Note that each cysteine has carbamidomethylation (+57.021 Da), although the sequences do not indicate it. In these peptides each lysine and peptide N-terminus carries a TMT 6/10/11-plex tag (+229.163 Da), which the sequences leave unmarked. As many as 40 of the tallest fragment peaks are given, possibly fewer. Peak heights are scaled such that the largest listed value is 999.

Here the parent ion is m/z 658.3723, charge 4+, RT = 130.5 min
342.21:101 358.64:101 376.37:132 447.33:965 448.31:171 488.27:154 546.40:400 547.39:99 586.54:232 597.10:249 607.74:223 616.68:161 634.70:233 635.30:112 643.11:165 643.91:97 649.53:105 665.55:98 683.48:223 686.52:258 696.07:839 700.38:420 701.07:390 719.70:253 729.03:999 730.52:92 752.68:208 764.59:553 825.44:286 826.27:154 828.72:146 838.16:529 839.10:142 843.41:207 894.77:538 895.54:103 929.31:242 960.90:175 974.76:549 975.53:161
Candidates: {"KEVCPVLDQFLCHVAK": "near certain"}
Molecular formula: C110[13C]12H199N26[15N]3O30S2
Precursor error: -3.5 ppm
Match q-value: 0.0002
Source protein: Serine/threonine-protein phosphatase 4 regulatory subunit 2 (PPP4R2, Q9NY27)
Protein's organism: Homo sapiens
Residues whose order the peaks leave open: K1-C4, P5-V6
Identified fragments:
342.21 101 y4^2+
358.64 101 ?
376.37 132 y1
447.33 965 y2
448.31 171 y2 iso1
488.27 154 b4^2+
546.40 400 y3
547.39 99 y3 iso1
586.54 232 b6^2+
597.10 249 ?
607.74 223 ?
616.68 161 y8^2+
634.70 233 ?
635.30 112 ?
643.11 165 b7^2+
643.91 97 ?
649.53 105 ?
665.55 98 ?
683.48 223 y4
686.52 258 ?
696.07 839 b13^3+
700.38 420 b8^2+
701.07 390 ?
719.70 253 ?
729.03 999 b14^3+
730.52 92 y10^2+
752.68 208 b15^3+
764.59 553 b9^2+
825.44 286 y5-H2O
826.27 154 y5-H2O iso1
828.72 146 y12^2+
838.16 529 b10^2+
839.10 142 ?
843.41 207 y5
894.77 538 b11^2+
895.54 103 ?
929.31 242 ?
960.90 175 ?
974.76 549 b12^2+
975.53 161 ?

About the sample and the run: Species sampled: Homo sapiens. Protein cleavage by trypsin. For these measurements the instrument was Orbitrap Fusion Lumos and fragmentation was done by CID. Fragment m/z values are accurate only to about 0.5.